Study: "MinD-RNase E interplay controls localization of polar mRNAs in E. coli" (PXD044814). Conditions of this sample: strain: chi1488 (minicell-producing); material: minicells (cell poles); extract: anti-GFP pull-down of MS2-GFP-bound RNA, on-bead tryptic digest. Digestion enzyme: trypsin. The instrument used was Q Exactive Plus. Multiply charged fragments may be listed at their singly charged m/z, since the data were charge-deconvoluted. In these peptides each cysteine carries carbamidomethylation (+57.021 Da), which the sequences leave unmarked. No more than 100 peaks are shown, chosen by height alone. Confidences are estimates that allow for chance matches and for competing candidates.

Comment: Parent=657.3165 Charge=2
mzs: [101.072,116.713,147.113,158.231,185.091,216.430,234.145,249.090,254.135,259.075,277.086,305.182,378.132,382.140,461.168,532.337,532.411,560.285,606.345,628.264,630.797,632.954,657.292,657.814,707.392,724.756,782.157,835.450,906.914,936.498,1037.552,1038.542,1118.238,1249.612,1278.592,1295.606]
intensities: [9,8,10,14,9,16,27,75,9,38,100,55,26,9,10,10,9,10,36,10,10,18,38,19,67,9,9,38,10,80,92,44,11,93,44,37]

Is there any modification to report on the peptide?
Yes, it is modified: oxidation on M1.

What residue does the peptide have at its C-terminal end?
It is lysine (K).

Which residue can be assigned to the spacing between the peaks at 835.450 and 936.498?
Peak-to-peak difference 101.048; matches threonine (T), residue mass 101.048.

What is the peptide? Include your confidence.
#1 M(ox)ETTQTSTIASK	99%

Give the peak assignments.
101.072 Imm-Q, 147.113 y1, 234.145 y2, 249.090 a2, 259.075 b2-H2O, 277.086 b2, 305.182 y3, 378.132 b3, 461.168 b4-H2O, 606.345 y6, 707.392 y7, 835.450 y8, 936.498 y9, 1037.552 y10

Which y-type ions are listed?
y1, y2, y3, y6, y7, y8, y9 and y10.

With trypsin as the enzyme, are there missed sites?
Zero.

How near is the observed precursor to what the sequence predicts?
m/z (calc) = 657.3163; error = +0.3 ppm.

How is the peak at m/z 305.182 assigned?
At m/z 305.182: y3, corresponding to the last 3 residues (ASK), charge 1+.